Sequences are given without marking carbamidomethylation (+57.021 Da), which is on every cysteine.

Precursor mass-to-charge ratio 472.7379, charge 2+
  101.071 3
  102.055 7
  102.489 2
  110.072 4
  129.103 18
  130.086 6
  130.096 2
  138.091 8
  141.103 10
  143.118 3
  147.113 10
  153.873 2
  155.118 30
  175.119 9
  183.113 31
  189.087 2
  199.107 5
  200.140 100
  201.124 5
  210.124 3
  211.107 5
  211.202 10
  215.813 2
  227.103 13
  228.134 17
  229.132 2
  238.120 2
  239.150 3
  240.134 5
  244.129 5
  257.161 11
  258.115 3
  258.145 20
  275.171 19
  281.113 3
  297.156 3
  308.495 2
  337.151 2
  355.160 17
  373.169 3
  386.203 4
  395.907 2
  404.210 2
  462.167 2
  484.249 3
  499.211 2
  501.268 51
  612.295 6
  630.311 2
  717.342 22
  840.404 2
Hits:
#1 NLSEPEQK [99%]
Modified residues: none
Calculated mass: 943.4611 Da
Backbone bonds with an ion: 6 of 7
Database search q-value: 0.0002
Protein's organism: Cupriavidus necator
Neutral mass: 943.461 Da
Peak assignments: y1 (147.113), y2 (275.171), y3 (404.210), y4 (501.268), y5 (630.311), y6 (717.342), b2 (228.134), y1-H2O (129.103), y1-NH3 (130.086), y2-H2O (257.161), y2-NH3 (258.145), y3-H2O (386.203), y5-H2O (612.295), b2-H2O (210.124), b2-NH3 (211.107), b3-H2O (297.156), a2 (200.140), internal-LS-H2O (183.113), internal-EP-CO (199.107), internal-LS (201.124), internal-EP (227.103), internal-PEQ-H2O (337.151), internal-PEQ (355.160), Q immonium (101.071), E immonium (102.055)

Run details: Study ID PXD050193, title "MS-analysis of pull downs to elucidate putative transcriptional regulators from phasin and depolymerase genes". organism=Cupriavidus necator H16. Promoter pull-down assays with crude protein extracts of a Ralstonia eutropha (Cupriavidus necator) H16-derived PHA copolymer-producing strain were used to find putative transcriptional regulators of the phasin gene phaP1 and the depolymerase genes phaZ3 and phaZ5. Extracts came from the growth phase (24 h, basal PHA) and the PHA-accumulation phase (72 h) on canola oil. The proteins had been digested by trypsin. Run on Q Exactive HF. Multiply charged fragments may be listed at their singly charged m/z, since the data were charge-deconvoluted.